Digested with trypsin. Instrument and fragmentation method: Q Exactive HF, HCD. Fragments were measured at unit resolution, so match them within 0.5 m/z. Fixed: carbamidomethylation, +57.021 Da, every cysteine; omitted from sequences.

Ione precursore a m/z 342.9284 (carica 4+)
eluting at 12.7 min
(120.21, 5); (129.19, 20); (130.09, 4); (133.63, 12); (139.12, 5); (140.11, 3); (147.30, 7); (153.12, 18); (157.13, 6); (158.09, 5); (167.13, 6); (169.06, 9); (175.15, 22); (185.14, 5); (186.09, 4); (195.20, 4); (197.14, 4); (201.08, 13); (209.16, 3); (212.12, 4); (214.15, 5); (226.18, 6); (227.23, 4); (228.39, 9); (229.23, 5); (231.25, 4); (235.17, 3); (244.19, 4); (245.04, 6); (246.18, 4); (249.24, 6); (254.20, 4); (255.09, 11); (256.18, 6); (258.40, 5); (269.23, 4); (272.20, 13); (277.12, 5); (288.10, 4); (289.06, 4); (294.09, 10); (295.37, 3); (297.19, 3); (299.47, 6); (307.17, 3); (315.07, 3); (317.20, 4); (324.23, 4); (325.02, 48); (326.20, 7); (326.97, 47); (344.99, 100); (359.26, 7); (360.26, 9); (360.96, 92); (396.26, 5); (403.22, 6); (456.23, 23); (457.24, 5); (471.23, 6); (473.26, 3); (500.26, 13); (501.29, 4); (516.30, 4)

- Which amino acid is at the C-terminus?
  Arginine (R)

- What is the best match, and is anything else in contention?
  RHFGQDKPMPR
Confidence in the match: 99%

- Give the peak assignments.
  y(1) 175.15 | y(2) 272.20 | y(3) 403.22 | y(4) 500.26 | b(2) 294.09 | y(2)-NH3 255.09 | a(1) 129.19 | y(8)-NH3++ or y(8)-H2O++ 456.23 | y(4) isotope 501.29

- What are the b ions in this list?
  b2.

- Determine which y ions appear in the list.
  y1, y2, y3 and y4.

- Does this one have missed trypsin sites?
  1 missed, following R1.

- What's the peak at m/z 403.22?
  The annotation at m/z 403.22 is y(3), which stands for the last 3 residues (MPR), charge 1+.